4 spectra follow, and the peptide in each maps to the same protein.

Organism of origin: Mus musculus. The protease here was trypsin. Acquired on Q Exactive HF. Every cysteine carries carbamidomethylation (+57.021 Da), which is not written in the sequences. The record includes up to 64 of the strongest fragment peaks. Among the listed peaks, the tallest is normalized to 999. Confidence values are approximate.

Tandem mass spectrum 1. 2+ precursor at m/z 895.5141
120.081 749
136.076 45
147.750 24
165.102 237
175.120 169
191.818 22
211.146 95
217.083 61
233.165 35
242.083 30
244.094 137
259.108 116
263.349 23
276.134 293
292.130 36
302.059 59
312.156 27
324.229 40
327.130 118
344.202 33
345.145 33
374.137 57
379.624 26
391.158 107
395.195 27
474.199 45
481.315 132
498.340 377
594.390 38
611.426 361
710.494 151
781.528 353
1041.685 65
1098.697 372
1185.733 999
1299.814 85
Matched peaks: {"y1+ +R": 175.120, "y4+ +PLI": 498.340, "y5+ +L": 611.426, "y6+ +V": 710.494, "y7+ +A": 781.528, "y9+ +FL": 1041.685, "y10+ +G": 1098.697, "y11+ +S": 1185.733, "b2+ +FQ": 276.134, "b3+ +D": 391.158, "y4-NH3+": 481.315, "y5-NH3+": 594.390, "b2-NH3+": 259.108, "b3-NH3+": 374.137, "b4-H2O+": 474.199, "int. LP": 211.146, "int. DT": 217.083, "int. QD": 244.094, "int. SGF": 292.130, "int. LPL": 324.229, "imm F": 120.081}
Best candidate: FQDTISGFLAVLPLIR
Conf.: high, 99%

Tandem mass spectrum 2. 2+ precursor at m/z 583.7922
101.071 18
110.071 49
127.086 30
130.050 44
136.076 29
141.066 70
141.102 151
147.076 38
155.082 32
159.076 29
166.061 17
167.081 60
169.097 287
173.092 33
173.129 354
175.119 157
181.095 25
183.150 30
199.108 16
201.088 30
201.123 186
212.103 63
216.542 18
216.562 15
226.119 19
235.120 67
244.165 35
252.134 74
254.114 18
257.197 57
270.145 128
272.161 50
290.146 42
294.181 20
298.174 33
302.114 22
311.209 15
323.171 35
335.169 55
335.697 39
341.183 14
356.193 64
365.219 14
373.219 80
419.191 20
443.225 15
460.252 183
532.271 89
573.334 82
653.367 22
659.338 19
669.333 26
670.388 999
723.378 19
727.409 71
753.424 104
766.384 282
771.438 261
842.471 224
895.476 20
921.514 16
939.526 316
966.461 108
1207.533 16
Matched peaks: {"y1+ +R": 175.119, "y2+ +D": 290.146, "y3+ +E": 419.191, "y4+ +L": 532.271, "y5+ +H": 669.333, "y5++": 335.169, "y6+ +P": 766.384, "y8+ +AE": 966.461, "b2+ +SL": 201.123, "b3+ +A": 272.161, "a2+": 173.129, "a3+": 244.165, "imm H": 110.071}
Best candidate: SLAEPHLEDR
Conf.: high, 99%

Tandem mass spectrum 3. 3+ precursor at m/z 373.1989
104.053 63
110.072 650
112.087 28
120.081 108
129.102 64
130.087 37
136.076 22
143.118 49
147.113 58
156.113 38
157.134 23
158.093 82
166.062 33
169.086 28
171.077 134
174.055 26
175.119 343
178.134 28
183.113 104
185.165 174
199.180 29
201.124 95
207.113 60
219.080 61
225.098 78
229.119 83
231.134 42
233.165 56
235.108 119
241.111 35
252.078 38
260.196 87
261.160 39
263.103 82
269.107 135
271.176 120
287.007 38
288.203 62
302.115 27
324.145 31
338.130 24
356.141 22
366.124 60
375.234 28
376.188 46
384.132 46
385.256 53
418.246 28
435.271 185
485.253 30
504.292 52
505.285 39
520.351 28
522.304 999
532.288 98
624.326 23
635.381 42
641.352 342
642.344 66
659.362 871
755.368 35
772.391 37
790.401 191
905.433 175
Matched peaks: {"y1+ +R": 175.119, "y2+ +L": 288.203, "y3+ +F": 435.271, "y4+ +S": 522.304, "y5+ +H": 659.362, "y6+ +M": 790.401, "y7+ +D": 905.433, "y1-NH3+": 158.093, "y2-NH3+": 271.176, "y3-NH3+": 418.246, "y4-H2O+": 504.292, "y5-H2O+": 641.352, "y6-H2O+": 772.391, "a2+": 185.165, "int. LD-CO": 201.124, "int. SF-CO": 207.113, "int. HS": 225.098, "int. LD": 229.119, "int. FL-CO": 233.165, "int. SF": 235.108, "int. MH-CO": 241.111, "int. FL": 261.160, "int. MH": 269.107, "int. MHS-H2O": 338.130, "int. MHS": 356.141, "int. DMH": 384.132, "int. HSFL": 485.253, "imm M": 104.053, "imm H": 110.072, "imm R-NH3": 112.087, "imm F": 120.081}
Best candidate: VLDMHSFLR
Conf.: high, 99%

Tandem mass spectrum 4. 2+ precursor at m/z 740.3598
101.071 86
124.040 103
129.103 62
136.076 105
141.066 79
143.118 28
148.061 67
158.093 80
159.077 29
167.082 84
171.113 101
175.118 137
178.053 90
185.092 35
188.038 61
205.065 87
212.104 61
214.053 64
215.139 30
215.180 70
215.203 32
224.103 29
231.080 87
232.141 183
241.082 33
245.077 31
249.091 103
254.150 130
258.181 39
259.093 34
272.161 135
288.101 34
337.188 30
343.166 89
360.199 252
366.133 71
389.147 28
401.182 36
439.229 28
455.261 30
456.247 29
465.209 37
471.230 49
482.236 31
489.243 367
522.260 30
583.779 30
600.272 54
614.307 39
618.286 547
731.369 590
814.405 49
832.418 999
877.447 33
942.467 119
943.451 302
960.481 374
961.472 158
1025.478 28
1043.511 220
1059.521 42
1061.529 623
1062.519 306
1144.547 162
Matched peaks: {"y1+ +R": 175.118, "y2+ +G": 232.141, "y3+ +Q": 360.199, "y4+ +E": 489.243, "y5+ +E": 618.286, "y6+ +L": 731.369, "y7+ +T": 832.418, "y8+ +Q": 960.481, "y9+ +T": 1061.529, "b2+ +LG": 171.113, "b3+ +T": 272.161, "y1-NH3+": 158.093, "y4-H2O+": 471.230, "y5-H2O+": 600.272, "y7-H2O+": 814.405, "y8-H2O+": 942.467, "y8-NH3+": 943.451, "y9-H2O+": 1043.511, "y9-H2O++": 522.260, "b3-H2O+": 254.150, "b4-H2O+": 401.182, "b5-CH4SO+": 456.247, "a2+": 143.118, "int. GT-H2O": 141.066, "int. GT": 159.077, "int. TL": 215.139, "int. TM(+15.99)-H2O": 231.080, "int. EE-H2O": 241.082, "int. TM(+15.99)": 249.091, "int. EE": 259.093, "imm Q": 101.071}
Best candidate: LGTM(+15.99)TQTLEEQGR
Conf.: high, 99%

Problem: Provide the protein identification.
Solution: Protein PML (Pml, Q60953).

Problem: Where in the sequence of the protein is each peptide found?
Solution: LGTMTQTLEEQGR (244-256), VLDMHSFLR (349-357), SLAEPHLEDR (609-618), FQDTISGFLAVLPLIR (709-724).

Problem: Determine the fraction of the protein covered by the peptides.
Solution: 5%, that is 48 of 885 residues.